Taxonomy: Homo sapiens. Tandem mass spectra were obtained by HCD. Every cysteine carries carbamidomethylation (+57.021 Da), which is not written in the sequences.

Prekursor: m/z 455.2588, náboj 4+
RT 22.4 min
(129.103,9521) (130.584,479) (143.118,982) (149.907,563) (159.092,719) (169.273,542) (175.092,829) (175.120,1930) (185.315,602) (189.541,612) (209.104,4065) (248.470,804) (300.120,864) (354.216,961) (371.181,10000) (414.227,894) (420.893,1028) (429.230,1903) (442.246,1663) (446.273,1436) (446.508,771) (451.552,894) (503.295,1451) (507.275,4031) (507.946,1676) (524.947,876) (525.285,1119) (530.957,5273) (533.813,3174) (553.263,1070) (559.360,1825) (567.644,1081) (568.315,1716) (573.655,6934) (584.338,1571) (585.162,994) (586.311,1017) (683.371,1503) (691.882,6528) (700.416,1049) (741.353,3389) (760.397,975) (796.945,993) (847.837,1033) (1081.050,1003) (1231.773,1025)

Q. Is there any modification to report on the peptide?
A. No, none to report.

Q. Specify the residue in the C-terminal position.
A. R, arginine.

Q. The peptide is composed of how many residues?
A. 16 residues long.

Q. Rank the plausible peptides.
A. VKAHSQTHRVDLGTLR, probability 99%

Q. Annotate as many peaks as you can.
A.
| m/z | ion |
|---|---|
| 175.12 | y1 +R |
| 446.27 | y4 +GTL |
| 559.36 | y5 +L |
| 533.81 | y9²⁺ |
| 584.34 | y10²⁺ +T |
| 691.88 | y12²⁺ +SQ |
| 507.28 | y13³⁺ +H |
| 530.96 | y14³⁺ +A |
| 573.66 | y15³⁺ +K |
| 683.37 | y12-NH3²⁺ |

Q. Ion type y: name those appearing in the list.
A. y1, y4, y5, y9, y10, y12, y13, y14 and y15.

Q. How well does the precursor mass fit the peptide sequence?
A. Calc. m/z 455.2578, error +2.2 ppm.